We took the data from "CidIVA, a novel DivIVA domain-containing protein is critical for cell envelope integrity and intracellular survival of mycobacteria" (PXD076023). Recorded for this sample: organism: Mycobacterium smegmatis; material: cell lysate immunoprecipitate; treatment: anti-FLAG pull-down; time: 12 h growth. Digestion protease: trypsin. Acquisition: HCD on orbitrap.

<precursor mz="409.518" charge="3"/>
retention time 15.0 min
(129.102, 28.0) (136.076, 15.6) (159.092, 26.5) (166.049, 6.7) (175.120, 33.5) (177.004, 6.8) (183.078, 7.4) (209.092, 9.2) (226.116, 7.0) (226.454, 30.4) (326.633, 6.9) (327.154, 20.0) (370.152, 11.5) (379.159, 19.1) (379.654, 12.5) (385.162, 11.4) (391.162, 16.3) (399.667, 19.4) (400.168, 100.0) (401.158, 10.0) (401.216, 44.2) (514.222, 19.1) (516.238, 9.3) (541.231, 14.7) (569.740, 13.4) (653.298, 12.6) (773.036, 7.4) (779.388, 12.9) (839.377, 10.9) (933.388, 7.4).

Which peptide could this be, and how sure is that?
AQGMWHDPER 99%

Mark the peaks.
y3 = 401.216, y1 = 175.120, W immonium = 159.092, y5^2 = 327.154, y8^2 = 514.222, y9-NH3^2 = 569.740, y5 = 653.298, b4-H2O = 370.152, y6 = 839.377, y4 = 516.238, b2-NH3 = 183.078

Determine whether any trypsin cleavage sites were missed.
There are none.

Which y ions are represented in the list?
y1, y3, y4, y5, y6 and y8.